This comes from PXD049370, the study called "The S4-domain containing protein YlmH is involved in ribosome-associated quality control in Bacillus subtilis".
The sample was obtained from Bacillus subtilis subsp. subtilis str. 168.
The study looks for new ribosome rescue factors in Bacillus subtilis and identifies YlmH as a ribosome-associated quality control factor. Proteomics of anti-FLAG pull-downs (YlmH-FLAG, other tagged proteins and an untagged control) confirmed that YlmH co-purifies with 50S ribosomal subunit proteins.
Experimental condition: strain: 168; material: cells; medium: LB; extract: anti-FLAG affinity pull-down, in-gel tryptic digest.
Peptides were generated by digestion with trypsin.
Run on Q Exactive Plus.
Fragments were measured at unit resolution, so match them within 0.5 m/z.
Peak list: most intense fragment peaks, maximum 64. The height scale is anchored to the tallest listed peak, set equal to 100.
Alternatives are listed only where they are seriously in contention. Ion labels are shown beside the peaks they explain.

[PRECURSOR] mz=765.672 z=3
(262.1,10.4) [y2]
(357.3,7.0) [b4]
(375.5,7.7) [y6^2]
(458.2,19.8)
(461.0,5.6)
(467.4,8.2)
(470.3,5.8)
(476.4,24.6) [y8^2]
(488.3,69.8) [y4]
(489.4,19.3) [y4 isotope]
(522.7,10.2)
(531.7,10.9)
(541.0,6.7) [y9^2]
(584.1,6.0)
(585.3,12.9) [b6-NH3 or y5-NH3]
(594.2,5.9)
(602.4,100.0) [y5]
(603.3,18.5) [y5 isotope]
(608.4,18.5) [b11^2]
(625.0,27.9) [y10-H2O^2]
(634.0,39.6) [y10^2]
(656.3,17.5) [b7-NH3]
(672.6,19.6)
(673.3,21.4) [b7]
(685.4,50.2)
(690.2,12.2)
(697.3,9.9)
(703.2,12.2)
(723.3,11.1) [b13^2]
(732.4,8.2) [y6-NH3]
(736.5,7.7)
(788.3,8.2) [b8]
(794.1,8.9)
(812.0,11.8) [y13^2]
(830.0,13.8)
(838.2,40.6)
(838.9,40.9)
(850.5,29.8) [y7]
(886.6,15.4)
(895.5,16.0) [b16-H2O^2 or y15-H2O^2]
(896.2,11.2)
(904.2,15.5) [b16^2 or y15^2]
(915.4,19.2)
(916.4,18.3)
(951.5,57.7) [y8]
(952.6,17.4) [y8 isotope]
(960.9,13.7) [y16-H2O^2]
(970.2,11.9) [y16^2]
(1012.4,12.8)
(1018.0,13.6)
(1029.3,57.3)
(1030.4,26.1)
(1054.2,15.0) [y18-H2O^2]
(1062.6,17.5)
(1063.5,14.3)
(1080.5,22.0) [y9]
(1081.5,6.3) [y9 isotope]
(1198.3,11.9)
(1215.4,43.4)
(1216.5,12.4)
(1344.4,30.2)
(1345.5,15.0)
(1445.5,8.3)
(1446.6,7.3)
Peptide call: GLGEMNADQLWETTM(+15.99)NPESR (0.99)
Mods: oxidation on M15
Monoisotopic mass: 2293.9943 Da
Explained intensity: 51%
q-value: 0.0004
From protein: DNA topoisomerase 4 subunit B (parE, Q59192)
Position in protein: 578-597
Organism: Bacillus subtilis
Order not shown by the fragments: G1-E4, M5-A7, Q9-L10, P17-E18, S19-R20